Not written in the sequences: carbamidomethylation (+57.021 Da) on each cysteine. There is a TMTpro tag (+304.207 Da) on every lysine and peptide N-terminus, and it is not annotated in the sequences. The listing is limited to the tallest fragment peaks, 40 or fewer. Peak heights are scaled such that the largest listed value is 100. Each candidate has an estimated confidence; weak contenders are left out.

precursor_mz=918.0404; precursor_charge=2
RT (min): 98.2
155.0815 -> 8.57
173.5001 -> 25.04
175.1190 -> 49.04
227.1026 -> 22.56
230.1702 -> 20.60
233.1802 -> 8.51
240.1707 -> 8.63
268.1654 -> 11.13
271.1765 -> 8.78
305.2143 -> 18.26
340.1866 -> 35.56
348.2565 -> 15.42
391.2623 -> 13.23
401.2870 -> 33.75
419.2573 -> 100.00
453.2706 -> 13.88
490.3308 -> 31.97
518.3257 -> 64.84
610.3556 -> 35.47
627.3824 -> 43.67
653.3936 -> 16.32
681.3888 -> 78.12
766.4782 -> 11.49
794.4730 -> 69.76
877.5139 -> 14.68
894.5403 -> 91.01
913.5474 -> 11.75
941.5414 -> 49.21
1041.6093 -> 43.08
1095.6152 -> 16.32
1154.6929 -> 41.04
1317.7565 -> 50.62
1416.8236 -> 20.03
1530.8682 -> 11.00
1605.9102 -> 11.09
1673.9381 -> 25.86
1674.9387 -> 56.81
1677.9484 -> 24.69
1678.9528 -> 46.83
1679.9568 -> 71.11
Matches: {"NVYLFPGIPELLR": "99%"}
Molecular formula: C82[13C]7H140N18[15N]2O21 | Calculated monoisotopic mass: 1834.0677 Da | Intensity explained: 76% | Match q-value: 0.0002 | Neutral mass: 1834.066 Da | Order not shown by the fragments: P6-G7, P9-E10
Explained peaks:
155.0815 -> 8.57 [internal-PG]
173.5001 -> 25.04 [n/a]
175.1190 -> 49.04 [y1]
227.1026 -> 22.56 [internal-PE]
230.1702 -> 20.60 [n/a]
233.1802 -> 8.51 [n/a]
240.1707 -> 8.63 [n/a]
268.1654 -> 11.13 [internal-PGI]
271.1765 -> 8.78 [y2-NH3]
305.2143 -> 18.26 [whole tag]
340.1866 -> 35.56 [internal-IPE]
348.2565 -> 15.42 [n/a]
391.2623 -> 13.23 [a1]
401.2870 -> 33.75 [y3]
419.2573 -> 100.00 [b1]
453.2706 -> 13.88 [internal-IPEL]
490.3308 -> 31.97 [a2]
518.3257 -> 64.84 [b2]
610.3556 -> 35.47 [y5-NH3]
627.3824 -> 43.67 [y5]
653.3936 -> 16.32 [a3]
681.3888 -> 78.12 [b3]
766.4782 -> 11.49 [a4]
794.4730 -> 69.76 [b4]
877.5139 -> 14.68 [y8-NH3]
894.5403 -> 91.01 [y8]
913.5474 -> 11.75 [a5]
941.5414 -> 49.21 [b5]
1041.6093 -> 43.08 [y9]
1095.6152 -> 16.32 [b7]
1154.6929 -> 41.04 [y10]
1317.7565 -> 50.62 [y11]
1416.8236 -> 20.03 [y12]
1530.8682 -> 11.00 [n/a]
1605.9102 -> 11.09 [n/a]
1673.9381 -> 25.86 [n/a]
1674.9387 -> 56.81 [n/a]
1677.9484 -> 24.69 [n/a]
1678.9528 -> 46.83 [n/a]
1679.9568 -> 71.11 [n/a]

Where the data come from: Taxonomy: Rattus norvegicus. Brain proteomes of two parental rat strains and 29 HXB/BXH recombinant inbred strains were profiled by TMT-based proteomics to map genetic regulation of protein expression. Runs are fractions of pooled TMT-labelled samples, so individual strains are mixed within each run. Sample conditions: material: whole brain. The digest was prepared with trypsin. Tandem mass spectra were obtained on Orbitrap Fusion by means of HCD fragmentation.